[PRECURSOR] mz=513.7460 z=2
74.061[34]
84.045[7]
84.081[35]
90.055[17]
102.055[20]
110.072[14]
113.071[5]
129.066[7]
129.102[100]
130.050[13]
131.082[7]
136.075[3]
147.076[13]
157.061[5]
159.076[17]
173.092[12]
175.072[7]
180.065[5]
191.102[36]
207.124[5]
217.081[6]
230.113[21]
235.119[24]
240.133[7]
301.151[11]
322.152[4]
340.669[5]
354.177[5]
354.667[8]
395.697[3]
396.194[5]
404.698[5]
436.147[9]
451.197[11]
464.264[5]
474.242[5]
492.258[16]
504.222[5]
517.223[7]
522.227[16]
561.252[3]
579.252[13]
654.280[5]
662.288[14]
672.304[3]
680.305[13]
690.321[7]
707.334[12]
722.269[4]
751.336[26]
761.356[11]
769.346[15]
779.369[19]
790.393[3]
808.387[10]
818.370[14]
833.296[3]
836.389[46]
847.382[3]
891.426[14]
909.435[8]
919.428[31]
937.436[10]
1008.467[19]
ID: [Acetyl]-SKPHSEAGTA (confidence 0.95)
PTMs: acetylation on the N-terminus; Elemental formula: C42H67N13O17; Precursor error: -0.3 ppm; Intensity explained: 65%; Source protein: Pyruvate kinase PKM (PKM, P14618); Protein positions: 2-11; Neutral mass: 1025.477 Da; Order not fixed by the main ion series: P3-H4, S5-E6
Peak annotations:
| m/z | ion |
|---|---|
| 836.389 | b8 |
| 191.102 | y2 |
| 84.081 | immonium K-NH3 |
| 74.061 | immonium T |
| 919.428 | b9-H2O |
| 751.336 | y8-H2O |
| 235.119 | internal PH |
| 230.113 | y3-H2O |
| 102.055 | a1 |
| 779.369 | b7 |
| 159.076 | internal GT |
| 90.055 | y1 |
| 492.258 | b4 |
| 522.227 | internal PHSEA |
| 769.346 | y8 |
| 110.072 | immonium H |
| 579.252 | internal PHSEAG |
| 130.050 | b1 |
| 173.092 | y2-H2O |
| 301.151 | y4-H2O |
| 761.356 | b7-H2O |
| 937.436 | b9 |
| 354.667 | b6^2 |
| 909.435 | a9 |
| 84.045 | immonium E-H2O |
| 131.082 | internal GT-CO |
| 690.321 | b6-H2O |
| 517.223 | y6-H2O |
| 240.133 | b2-H2O |
| 129.066 | internal AG |
| 217.081 | internal SE |
| 474.242 | b4-H2O |
| 654.280 | y7-H2O |
| 207.124 | internal PH-CO |
| 464.264 | a4 |
| 322.152 | internal PHS |

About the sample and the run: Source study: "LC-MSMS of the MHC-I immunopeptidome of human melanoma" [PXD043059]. Sample: Homo sapiens. Experimental condition: extract: MHC class I immunoprecipitated peptides. Data were acquired on peptides that had not been treated with a protease. Acquired on orbitrap.